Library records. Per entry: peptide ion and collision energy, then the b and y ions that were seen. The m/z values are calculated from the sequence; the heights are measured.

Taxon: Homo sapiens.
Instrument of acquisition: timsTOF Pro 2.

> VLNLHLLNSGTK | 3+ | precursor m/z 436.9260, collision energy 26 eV
289.1765 / 18 [b5^2+]
305.1819 / 63 [y3]
435.2456 / 62 [y8^2+]
491.7876 / 71 [y9^2+]
506.2569 / 47 [y5]
548.8091 / 58 [y10^2+]
577.3456 / 53 [b5]
605.3511 / 100 [y11^2+]
619.3409 / 74 [y6]
732.4250 / 58 [y7]
869.4839 / 36 [y8]
1004.5887 / 22 [b9]
1096.6110 / 42 [y10]

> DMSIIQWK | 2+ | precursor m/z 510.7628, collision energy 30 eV
334.1067 / 71 [b3]
461.2507 / 90 [y3]
574.3348 / 78 [y4]
687.4188 / 100 [y5]
774.4509 / 96 [y6]

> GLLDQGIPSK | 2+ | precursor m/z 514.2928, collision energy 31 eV
284.1969 / 42 [b3]
331.1976 / 47 [y3]
399.2238 / 35 [b4]
444.2816 / 34 [y4]
501.3031 / 37 [y5]
527.2824 / 47 [b5]
584.3038 / 10 [b6]
629.3617 / 100 [y6]
697.3879 / 34 [b7]
744.3887 / 82 [y7]
857.4727 / 39 [y8]

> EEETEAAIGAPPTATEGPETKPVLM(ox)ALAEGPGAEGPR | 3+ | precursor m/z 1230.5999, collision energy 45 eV
683.3471 / 75 [y7]
689.2625 / 72 [b6]
873.3836 / 80 [b8]
1001.4422 / 52 [b10]
1345.1787 / 91 [y27^2+]
1411.1942 / 100 [b28^2+]

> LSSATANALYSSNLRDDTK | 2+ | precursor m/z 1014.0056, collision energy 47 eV
363.1874 / 70 [y3]
634.3155 / 65 [y5]
645.3203 / 43 [b7]
716.3574 / 100 [b8]
861.4424 / 48 [y7]
948.4745 / 34 [y8]
1035.5065 / 33 [y9]
1198.5698 / 42 [y10]

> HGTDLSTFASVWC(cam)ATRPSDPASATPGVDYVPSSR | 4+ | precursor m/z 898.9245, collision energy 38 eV
446.2358 / 29 [y4]
538.7722 / 100 [y10^2+]
545.3042 / 21 [y5]
589.2960 / 39 [y11^2+]
708.3675 / 15 [y6]
823.3945 / 22 [y7]
859.3945 / 20 [b8]
895.9176 / 32 [b16^2+]
901.9314 / 25 [y18^2+]
922.4629 / 8 [y8]
979.4843 / 34 [y9]
1045.4734 / 25 [b19^2+]
1076.5371 / 25 [y10]
1116.5320 / 2 [b11]
1129.5184 / 14 [b21^2+]
1173.0344 / 24 [b22^2+]
1239.0793 / 16 [y23^2+]
1259.0768 / 17 [b24^2+]
1302.6113 / 17 [b12]

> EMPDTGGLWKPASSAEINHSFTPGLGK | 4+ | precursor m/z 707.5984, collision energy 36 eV
261.0904 / 88 [b2]
471.2926 / 62 [y5]
572.3402 / 83 [y6]
806.4407 / 62 [y8]
808.4073 / 75 [y16^2+]
856.9338 / 100 [y17^2+]
1057.5425 / 37 [y10]
1099.0736 / 91 [y21^2+]

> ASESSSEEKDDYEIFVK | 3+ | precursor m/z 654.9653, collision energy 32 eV
246.1812 / 34 [y2]
288.1190 / 91 [b3]
393.2496 / 43 [y3]
399.7234 / 66 [y6^2+]
462.1831 / 52 [b5]
506.3337 / 92 [y4]
583.2282 / 25 [b11^2+]
635.3763 / 16 [y5]
643.3192 / 73 [y10^2+]
729.2812 / 64 [b13^2+]
751.3565 / 75 [y12^2+]
785.8232 / 100 [b14^2+]
794.8725 / 76 [y13^2+]
798.4396 / 37 [y6]
807.3003 / 34 [b8]
838.3885 / 83 [y14^2+]
902.9098 / 61 [y15^2+]
913.4666 / 32 [y7]
946.4258 / 93 [y16^2+]
1028.4935 / 31 [y8]
1165.4491 / 30 [b11]

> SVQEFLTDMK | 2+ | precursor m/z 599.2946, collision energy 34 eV
278.1533 / 33 [y2]
315.1663 / 47 [b3]
393.1802 / 40 [y3]
444.2089 / 34 [b4]
494.2279 / 100 [y4]
607.3120 / 46 [y5]
704.3614 / 29 [b6]
754.3804 / 52 [y6]
883.4230 / 41 [y7]
1011.4816 / 51 [y8]

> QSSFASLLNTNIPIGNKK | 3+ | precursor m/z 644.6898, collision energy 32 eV
385.2502 / 41 [y7^2+]
442.2716 / 48 [y8^2+]
446.2722 / 50 [y4]
549.8170 / 69 [y10^2+]
608.2675 / 38 [b6]
656.4090 / 58 [y6]
662.9010 / 69 [y12^2+]
706.4170 / 100 [y13^2+]
741.9355 / 52 [y14^2+]
769.4930 / 37 [y7]
815.4698 / 48 [y15^2+]
902.5018 / 37 [y17^2+]
1098.6266 / 26 [y10]
1411.8268 / 17 [y13]

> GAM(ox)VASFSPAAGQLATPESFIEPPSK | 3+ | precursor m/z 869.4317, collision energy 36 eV
375.1697 / 56 [b4]
428.2504 / 46 [y4]
446.2068 / 36 [b5]
533.2388 / 58 [b6]
557.2930 / 50 [y5]
565.7900 / 100 [y10^2+]
616.3139 / 59 [y11^2+]
680.3073 / 65 [b7]
767.3392 / 58 [b8]
800.9145 / 36 [y15^2+]
817.4454 / 30 [y7]
836.4330 / 46 [y16^2+]
920.4780 / 48 [y18^2+]
1063.4877 / 25 [b12]
1130.5729 / 23 [y10]
1231.6205 / 40 [y11]
1375.6675 / 4 [b15]
1476.7151 / 4 [b16]